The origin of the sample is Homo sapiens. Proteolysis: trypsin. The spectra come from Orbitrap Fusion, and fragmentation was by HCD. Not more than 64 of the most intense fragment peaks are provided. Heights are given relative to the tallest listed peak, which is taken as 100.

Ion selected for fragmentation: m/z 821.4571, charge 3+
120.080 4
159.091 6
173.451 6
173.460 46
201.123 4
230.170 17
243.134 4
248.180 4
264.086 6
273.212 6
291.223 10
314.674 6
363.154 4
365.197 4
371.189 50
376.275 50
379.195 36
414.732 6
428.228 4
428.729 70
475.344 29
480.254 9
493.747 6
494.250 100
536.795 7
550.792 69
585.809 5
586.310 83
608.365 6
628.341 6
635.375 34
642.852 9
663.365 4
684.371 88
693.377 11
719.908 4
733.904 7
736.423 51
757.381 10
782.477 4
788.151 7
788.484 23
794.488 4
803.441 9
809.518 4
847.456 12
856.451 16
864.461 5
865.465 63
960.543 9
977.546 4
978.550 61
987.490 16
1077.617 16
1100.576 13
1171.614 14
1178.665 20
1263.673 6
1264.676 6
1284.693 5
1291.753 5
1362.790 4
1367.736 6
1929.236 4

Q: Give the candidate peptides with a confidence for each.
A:
1. [TMT6plex]-NFHEVMLALTVLETC[Carbamidomethyl]VK[TMT6plex] | 99%

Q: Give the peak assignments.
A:
120.08 → imm(F)
201.12 → internal TV
230.17 → cleaved tag
243.13 → internal LE
314.67 → b3^2+
376.28 → y1
379.20 → b4^2+
428.73 → b5^2+
475.34 → y2
494.25 → b6^2+
550.79 → b7^2+
586.31 → b8^2+
628.34 → b3
635.38 → y3
642.85 → b9^2+
684.37 → b10-H2O^2+
693.38 → b10^2+
733.90 → b11-H2O^2+
736.42 → y4
757.38 → b4
847.46 → y5-H2O
856.45 → b5
865.47 → y5
960.54 → y6-H2O
977.55 → y15-H2O^2+
978.55 → y6
987.49 → b6
1077.62 → y7
1100.58 → b7
1171.61 → b8
1178.67 → y8
1284.69 → b9
1291.75 → y9
1362.79 → y10
1367.74 → b10-H2O

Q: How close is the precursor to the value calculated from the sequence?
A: +0.6 ppm, based on a calculated m/z of 821.4566.